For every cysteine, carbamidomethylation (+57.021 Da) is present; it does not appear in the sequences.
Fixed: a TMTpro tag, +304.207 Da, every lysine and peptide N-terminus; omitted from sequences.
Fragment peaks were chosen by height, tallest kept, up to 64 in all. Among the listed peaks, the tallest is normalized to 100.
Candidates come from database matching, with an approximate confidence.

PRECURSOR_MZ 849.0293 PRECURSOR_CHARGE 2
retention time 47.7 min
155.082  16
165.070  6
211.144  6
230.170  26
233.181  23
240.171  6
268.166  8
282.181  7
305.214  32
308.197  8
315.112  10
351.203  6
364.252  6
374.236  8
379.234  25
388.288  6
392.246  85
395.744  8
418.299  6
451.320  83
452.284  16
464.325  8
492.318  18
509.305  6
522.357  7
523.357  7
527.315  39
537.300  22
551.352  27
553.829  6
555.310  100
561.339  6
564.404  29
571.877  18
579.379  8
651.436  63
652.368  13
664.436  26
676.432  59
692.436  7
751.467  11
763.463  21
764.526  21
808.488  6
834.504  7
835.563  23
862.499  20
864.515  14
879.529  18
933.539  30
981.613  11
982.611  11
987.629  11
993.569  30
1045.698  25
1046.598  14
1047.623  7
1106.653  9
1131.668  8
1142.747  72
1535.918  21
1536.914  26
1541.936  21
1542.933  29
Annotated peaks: 451.32 y1 | 564.40 y2 | 651.44 y3 | 764.53 y4 | 835.56 y5 | 1045.70 y7 | 1142.75 y8 | 571.88 y8^2 | 392.25 b1 | 555.31 b2 | 652.37 b3 | 862.50 b5 | 933.54 b6 | 537.30 b2-18 | 364.25 a1 | 527.32 a2 | 834.50 a5 | 211.14 int. PL | 282.18 int. PLA | 308.20 int. PPL | 379.23 int. PPLA | 492.32 int. PPLAI | 305.21 intact tag
Best match: SYPPLAISLK [99%]
Modifications: only the fixed ones; Calculated monoisotopic mass: 1696.0420 Da; Share of listed intensity explained: 56%; Bond coverage: 8 of 9; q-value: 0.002; Precursor neutral mass: 1696.044 Da; Peptide ends: one end was not made by the enzyme; Stretches of unproven order: P4-L5

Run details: The sample is from Homo sapiens. Sample conditions: material: cells; health: childhood B cell precursor acute lymphoblastic leukemia; extract: soluble protein after heat treatment; fraction: 56. The enzyme used for digestion was trypsin. Instrument: Q Exactive HF (fragmentation by HCD).